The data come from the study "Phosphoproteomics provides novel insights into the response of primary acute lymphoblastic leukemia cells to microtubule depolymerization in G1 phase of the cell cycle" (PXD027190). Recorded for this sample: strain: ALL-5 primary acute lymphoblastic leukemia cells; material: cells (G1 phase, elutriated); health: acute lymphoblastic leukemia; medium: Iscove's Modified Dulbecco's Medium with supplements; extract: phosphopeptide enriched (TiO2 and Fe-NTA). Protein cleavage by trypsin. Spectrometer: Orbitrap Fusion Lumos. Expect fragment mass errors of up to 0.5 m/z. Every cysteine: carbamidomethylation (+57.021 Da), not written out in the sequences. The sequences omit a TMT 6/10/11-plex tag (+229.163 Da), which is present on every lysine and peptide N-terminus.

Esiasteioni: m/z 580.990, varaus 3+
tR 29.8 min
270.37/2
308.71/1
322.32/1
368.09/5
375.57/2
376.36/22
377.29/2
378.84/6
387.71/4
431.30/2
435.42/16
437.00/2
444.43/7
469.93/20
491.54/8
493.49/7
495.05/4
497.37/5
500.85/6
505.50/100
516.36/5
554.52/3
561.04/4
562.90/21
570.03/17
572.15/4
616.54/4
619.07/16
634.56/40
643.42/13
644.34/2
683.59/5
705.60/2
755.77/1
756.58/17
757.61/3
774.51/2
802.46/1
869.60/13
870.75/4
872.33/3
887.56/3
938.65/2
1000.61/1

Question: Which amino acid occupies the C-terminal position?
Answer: The residue is lysine (K).

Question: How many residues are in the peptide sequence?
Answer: 11 residues.

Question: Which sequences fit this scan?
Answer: SNIVLLS(ph)AEEK
Assignment confidence: very strong, 99%
Competing matches: -

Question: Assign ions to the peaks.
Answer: 376.36 is y1; 377.29 is y1 isotope; 378.84 is b5++; 387.71 is y5-H3PO4++; 431.30 is b2; 435.42 is b6++; 437.00 is y5++; 444.43 is y6-H3PO4++; 469.93 is b7-H3PO4++; 493.49 is y6++; 500.85 is y7-H3PO4++; 505.50 is y2 or b8-H3PO4++; 516.36 is a3; 554.52 is b8++; 570.03 is b9-H3PO4++; 619.07 is b9++; 634.56 is y3 or b10-H3PO4++; 643.42 is b4; 644.34 is b4 isotope; 683.59 is b10++; 705.60 is y4; 756.58 is b5; 757.61 is b5 isotope; 774.51 is y5-H3PO4; 869.60 is b6; 870.75 is b6 isotope; 872.33 is y5; 887.56 is y6-H3PO4; 938.65 is b7-H3PO4; 1000.61 is y7-H3PO4

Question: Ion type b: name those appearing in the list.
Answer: b2, b4, b5, b6, b8, b9 and b10.